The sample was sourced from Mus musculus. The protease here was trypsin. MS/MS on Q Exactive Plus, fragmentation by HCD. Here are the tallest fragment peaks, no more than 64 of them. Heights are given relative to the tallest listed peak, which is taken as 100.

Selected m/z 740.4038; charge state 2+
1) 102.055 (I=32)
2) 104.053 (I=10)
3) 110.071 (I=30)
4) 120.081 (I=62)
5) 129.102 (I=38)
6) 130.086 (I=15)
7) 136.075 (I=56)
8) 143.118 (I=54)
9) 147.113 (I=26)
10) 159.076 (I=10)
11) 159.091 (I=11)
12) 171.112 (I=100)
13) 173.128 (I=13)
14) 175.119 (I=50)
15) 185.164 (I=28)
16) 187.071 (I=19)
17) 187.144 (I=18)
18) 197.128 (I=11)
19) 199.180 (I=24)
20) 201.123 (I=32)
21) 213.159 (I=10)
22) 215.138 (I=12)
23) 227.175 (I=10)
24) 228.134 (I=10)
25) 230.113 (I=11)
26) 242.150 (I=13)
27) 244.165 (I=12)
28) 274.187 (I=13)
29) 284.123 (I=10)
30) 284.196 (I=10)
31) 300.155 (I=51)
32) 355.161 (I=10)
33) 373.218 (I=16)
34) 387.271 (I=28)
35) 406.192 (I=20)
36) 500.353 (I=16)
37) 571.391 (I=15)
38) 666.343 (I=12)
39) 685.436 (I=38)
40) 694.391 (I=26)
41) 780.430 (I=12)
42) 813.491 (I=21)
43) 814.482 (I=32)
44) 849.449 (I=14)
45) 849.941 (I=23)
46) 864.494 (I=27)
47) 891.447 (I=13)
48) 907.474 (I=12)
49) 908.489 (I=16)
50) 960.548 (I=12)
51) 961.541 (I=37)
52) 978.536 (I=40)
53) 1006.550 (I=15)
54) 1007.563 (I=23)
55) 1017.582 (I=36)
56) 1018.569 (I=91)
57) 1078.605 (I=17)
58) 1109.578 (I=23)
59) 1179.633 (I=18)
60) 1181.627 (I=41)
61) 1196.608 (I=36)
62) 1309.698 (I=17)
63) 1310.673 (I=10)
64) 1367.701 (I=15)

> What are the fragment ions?
175.119	y1
387.271	y3
694.391	y6
864.494	y8
978.536	y9
1109.578	y10
1196.608	y11
1309.698	y12
171.112	b2
284.196	b3
143.118	a2
104.053	imm. M
136.075	imm. Y

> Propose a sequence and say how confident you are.
AVLSMNGLSYGVIR (confident)
Probable second peptide in the scan: LGEYGFQNAILVR, charge 2, m/z 740.40; its peaks: y2 274.187, b3 300.155, y4 500.353, y5 571.391, y6 685.436, y7 813.491, y9 1017.582